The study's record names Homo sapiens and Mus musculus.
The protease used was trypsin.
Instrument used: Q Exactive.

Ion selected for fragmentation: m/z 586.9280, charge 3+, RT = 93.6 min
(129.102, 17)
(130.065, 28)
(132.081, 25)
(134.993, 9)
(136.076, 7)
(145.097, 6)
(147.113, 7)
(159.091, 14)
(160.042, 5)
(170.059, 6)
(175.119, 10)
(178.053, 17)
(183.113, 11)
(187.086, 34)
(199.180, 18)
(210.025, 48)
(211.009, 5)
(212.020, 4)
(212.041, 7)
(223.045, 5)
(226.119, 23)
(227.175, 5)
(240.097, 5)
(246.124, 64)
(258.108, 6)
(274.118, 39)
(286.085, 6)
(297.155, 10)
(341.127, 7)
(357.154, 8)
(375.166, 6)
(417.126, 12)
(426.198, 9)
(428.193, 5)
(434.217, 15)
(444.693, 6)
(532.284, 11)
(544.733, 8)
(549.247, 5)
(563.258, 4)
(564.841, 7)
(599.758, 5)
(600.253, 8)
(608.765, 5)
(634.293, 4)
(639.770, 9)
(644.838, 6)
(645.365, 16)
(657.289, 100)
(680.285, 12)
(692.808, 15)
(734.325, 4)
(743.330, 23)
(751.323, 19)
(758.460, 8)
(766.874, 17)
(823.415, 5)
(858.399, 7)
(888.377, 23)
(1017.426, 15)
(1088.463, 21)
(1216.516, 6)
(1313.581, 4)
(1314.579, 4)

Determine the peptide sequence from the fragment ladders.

A precursor at m/z 586.9280 with charge 3+ means a neutral mass of 1757.762 Da.

For the y series, read from the C-terminus and start from water plus a proton (19.018):
y1 175.119: +156.101 = R
y3 434.217: +259.098 = a gap that may be C(+57.02) + V, or M + Q (this step gives no order)
y4 549.247: +115.030 = D
y5 680.285: +131.038 = M
y6 751.323: +71.038 = A
y7 888.377: +137.054 = H
y8 1017.426: +129.049 = E
y9 1088.463: +71.037 = A
y10 1216.516: +128.053 = Q
y11 1313.581: +97.065 = P
From: last y ion; to: whole peptide (MH+); difference: 445.19 = a stretch of undetermined residues

With a proton (1.007) as the starting point, the b ladder from the N-terminus reads:
b2 274.118: +273.111 = a gap that may be C(+57.02) + L/I, or S + W (this step gives no order)
b3 375.166: +101.048 = T

b 375.166 plus y 1313.581 differs from the neutral mass plus two protons by 71.03 = A

From these steps alone: (273.111 Da)TAPQAEHAMD(259.098 Da)R.

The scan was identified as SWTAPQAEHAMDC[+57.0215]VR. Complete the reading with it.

273.111 = SW (calculated 273.111)
259.098 = C[+57.0215]V (calculated 259.099)
Total: 1757.761 Da calculated, 1757.762 Da from the precursor.

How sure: 99%
Peak assignments: 159.091 (imm W); 175.119 (y1); 226.119 (int. PQ); 246.124 (a2); 274.118 (b2); 297.155 (int. APQ); 357.154 (b3-H2O); 375.166 (b3); 426.198 (int. PQAE); 428.193 (b4-H2O); 434.217 (y3); 444.693 (y7++); 544.733 (y9++); 549.247 (y4); 563.258 (int. PQAEH); 599.758 (y10-H2O++); 600.253 (y10-NH3++); 608.765 (y10++); 634.293 (int. PQAEHA); 657.289 (y11++); 680.285 (y5); 692.808 (y12++); 734.325 (y13-H2O++); 743.330 (y13++); 751.323 (y6); 888.377 (y7); 1017.426 (y8); 1088.463 (y9); 1216.516 (y10); 1313.581 (y11); 1314.579 (y11 isotope)